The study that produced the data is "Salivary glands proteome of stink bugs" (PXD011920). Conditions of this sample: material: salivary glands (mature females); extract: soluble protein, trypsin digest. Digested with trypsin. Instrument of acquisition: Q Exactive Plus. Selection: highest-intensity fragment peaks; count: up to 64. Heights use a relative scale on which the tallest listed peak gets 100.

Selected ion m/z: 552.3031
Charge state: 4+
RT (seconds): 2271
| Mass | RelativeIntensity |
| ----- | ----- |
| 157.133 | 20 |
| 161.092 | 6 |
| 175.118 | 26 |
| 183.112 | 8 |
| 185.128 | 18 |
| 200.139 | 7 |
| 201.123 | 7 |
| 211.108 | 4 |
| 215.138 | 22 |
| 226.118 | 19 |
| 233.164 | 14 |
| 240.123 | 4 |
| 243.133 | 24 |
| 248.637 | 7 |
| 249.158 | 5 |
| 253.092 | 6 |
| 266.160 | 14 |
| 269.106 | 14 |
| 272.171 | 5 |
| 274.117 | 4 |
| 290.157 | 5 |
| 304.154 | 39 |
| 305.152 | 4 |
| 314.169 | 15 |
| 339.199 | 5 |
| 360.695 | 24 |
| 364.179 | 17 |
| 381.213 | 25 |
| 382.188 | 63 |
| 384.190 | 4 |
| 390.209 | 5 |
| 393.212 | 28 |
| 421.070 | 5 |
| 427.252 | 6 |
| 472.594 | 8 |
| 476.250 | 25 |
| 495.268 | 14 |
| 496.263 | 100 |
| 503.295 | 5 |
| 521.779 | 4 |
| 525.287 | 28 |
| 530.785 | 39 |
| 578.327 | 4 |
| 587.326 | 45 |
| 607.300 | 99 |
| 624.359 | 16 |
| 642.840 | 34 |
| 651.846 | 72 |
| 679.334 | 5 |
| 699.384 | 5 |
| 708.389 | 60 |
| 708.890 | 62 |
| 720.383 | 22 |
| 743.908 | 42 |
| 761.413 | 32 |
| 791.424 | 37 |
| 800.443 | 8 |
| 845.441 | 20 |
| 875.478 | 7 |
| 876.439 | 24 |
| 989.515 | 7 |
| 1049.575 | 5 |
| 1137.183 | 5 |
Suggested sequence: HMIPQLAIEIALDHKPSHR
Confidence in the match: 99%
Chemical formula: C98H160N30O26S
Cleavages seen: 15 of 18
Observed mass: 2205.183 Da
Order taken from the database: H1-M2, P16-H18
Peak identities:
157.133 int LA-CO
175.118 y1
185.128 int LA
215.138 int IE-CO
226.118 int PQ
240.123 b4(2+)
243.133 int IE
248.637 y4(2+)
253.092 int DH
266.160 int HK
269.106 b2
304.154 b5(2+)
314.169 int AIE
339.199 int IPQ
360.695 b6(2+)
364.179 b3-H2O
381.213 y6(2+)
382.188 b3
427.252 int LAIE
472.594 y12(3+)
495.268 y8(2+)
496.263 y4
521.779 y9-H2O(2+)
530.785 y9(2+)
578.327 y10-H2O(2+)
587.326 y10(2+)
607.300 b5
624.359 y5
642.840 y11-H2O(2+)
651.846 y11(2+)
699.384 y12-H2O(2+)
708.389 y12(2+)
708.890 y12(2+) iso1
720.383 b6
743.908 y13(2+)
761.413 y6
791.424 b7
800.443 y14(2+)
876.439 y7
989.515 y8